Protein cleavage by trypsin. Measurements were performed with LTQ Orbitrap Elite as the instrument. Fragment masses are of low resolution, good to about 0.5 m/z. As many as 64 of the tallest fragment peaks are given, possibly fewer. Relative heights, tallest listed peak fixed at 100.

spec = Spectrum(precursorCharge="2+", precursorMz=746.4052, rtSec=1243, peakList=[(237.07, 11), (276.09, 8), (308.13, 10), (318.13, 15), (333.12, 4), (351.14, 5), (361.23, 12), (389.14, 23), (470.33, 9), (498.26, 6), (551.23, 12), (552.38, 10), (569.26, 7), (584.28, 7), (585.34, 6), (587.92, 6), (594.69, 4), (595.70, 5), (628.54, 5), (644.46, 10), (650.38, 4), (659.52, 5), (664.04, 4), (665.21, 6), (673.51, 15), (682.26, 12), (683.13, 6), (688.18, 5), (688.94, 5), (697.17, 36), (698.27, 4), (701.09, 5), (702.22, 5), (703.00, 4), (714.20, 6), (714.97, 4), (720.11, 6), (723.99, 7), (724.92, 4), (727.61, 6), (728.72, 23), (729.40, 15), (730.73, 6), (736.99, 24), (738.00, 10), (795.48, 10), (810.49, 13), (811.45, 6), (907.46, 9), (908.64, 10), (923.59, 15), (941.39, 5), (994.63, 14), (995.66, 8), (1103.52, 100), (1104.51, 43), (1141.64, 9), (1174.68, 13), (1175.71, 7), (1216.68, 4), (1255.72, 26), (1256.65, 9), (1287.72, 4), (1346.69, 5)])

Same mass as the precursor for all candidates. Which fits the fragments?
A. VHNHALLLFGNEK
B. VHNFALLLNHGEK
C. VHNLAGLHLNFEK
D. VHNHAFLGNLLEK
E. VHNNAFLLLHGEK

B, which is VHNFALLLNHGEK.

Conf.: almost certain
Annotation: 237.07 is b2; 276.09 is y2; 351.14 is b3; 470.33 is y4 or a4; 498.26 is b4; 551.23 is b5-H2O; 569.26 is b5; 584.28 is y5; 628.54 is y11++; 673.51 is b12++; 682.26 is b6; 683.13 is b6 isotope; 697.17 is y12++; 795.48 is b7; 810.49 is y7; 811.45 is y7 isotope; 908.64 is b8; 923.59 is y8; 994.63 is y9; 995.66 is y9 isotope; 1141.64 is y10; 1216.68 is b11; 1255.72 is y11; 1256.65 is y11 isotope